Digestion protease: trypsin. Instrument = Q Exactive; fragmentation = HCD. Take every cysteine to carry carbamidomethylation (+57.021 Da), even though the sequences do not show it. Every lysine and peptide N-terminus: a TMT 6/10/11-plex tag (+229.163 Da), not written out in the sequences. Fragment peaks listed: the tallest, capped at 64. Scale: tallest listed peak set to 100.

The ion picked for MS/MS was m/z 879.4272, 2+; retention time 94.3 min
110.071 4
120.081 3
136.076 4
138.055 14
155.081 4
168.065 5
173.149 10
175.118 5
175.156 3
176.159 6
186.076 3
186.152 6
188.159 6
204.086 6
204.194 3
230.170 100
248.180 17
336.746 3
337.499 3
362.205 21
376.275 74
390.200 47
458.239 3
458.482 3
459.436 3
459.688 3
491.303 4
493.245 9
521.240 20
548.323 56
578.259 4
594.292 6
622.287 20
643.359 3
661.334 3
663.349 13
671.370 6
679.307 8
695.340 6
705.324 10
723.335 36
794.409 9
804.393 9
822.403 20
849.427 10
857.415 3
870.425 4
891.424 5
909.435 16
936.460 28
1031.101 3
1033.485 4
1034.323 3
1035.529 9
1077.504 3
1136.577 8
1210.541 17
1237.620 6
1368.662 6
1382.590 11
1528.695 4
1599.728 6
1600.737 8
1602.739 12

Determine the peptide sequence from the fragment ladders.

Precursor record: m/z 879.4272 | charge 2+ | neutral mass 1756.840 Da.

Take water plus a proton (19.018) as the start and read the y series from the C-terminus:
y1 376.275: +357.257 = K(+229.16)
y2 491.303: +115.028 = D
y3 548.323: +57.020 = G
y4 663.349: +115.026 = D
y5 849.427: +186.078 = W
y6 936.460: +87.033 = S
y7 1035.529: +99.069 = V
y8 1136.577: +101.048 = T
y9 1237.620: +101.043 = T
y10 1368.662: +131.042 = M
End of the y ladder to MH+: 389.19 = C(+57.02) with the terminal +229.16

The b-ion series, read from the N-terminus, with a start of 1.007 (one proton):
b1 390.200: +389.193 = C(+57.02) with the terminal +229.16
b2 521.240: +131.040 = M
b3 622.287: +101.047 = T
b4 723.335: +101.048 = T
b5 822.403: +99.068 = V
b6 909.435: +87.032 = S
b8 1210.541: +301.106 = maybe D + W; order not shown
b10 1382.590: +172.049 = maybe D + G; order not shown
Beyond the last b ion, up to the whole peptide (MH+, less water): 357.25 = K(+229.16)

Answer: the peptide is CMTTVSWDGDK, with calculated mass 1756.853 Da.

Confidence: very likely, 90%
Fragment ions: intact tag (230.170), a1 (362.205), y1 (376.275), b1 (390.200), y2 (491.303), a2 (493.245), b2 (521.240), y3 (548.323), a3 (594.292), b3 (622.287), y4 (663.349), a4 (695.340), b4-H2O (705.324), b4 (723.335), a5 (794.409), b5-H2O (804.393), b5 (822.403), y5 (849.427), p-H2O++ (870.425), b6-H2O (891.424), b6 (909.435), y6 (936.460), y7 (1035.529), b7-H2O (1077.504), y8 (1136.577), b8 (1210.541), y9 (1237.620), y10 (1368.662), b10 (1382.590)